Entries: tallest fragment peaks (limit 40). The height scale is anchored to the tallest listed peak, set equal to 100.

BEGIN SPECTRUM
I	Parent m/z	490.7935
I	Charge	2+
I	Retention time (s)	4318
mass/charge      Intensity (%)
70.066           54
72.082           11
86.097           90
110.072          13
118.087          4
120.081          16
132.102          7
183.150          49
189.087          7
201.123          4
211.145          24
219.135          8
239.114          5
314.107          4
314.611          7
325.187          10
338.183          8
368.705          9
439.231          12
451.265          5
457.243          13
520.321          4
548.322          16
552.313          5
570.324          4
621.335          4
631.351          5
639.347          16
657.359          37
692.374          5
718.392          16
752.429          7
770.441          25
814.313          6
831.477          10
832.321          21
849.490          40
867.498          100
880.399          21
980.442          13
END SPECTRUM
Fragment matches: 867.498 -> y8+ | 86.097 -> immonium L/I | 70.066 -> immonium P | 183.150 -> a2+ | 849.490 -> b8+ | 657.359 -> y6+ | 770.441 -> y7+ | 211.145 -> b2+ | 548.322 -> PISLH internal | 639.347 -> y6-H2O+ | 110.072 -> immonium H | 457.243 -> y4+ | 439.231 -> y4-H2O+ | 831.477 -> b8-H2O+ | 219.135 -> y2+ | 338.183 -> SLH internal | 132.102 -> y1+ | 752.429 -> y7-H2O+ | 189.087 -> TS internal | 451.265 -> ISLH internal | 552.313 -> y5-H2O+ | 239.114 -> HT internal | 570.324 -> y5+ | 201.123 -> y2-H2O+
Peptide call: IPISLHTSL [very high]
Modifications: none
Chemical formula: C45H77N11O13
Calculated mass: 979.5702 Da
Explained intensity: 78%
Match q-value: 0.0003
Taxon: Homo sapiens

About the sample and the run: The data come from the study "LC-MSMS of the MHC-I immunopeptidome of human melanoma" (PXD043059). The biological material was derived from Homo sapiens. Sample conditions: extract: MHC class I immunoprecipitated peptides. Proteolytic digestion was not part of the sample preparation. Analysis was carried out on orbitrap.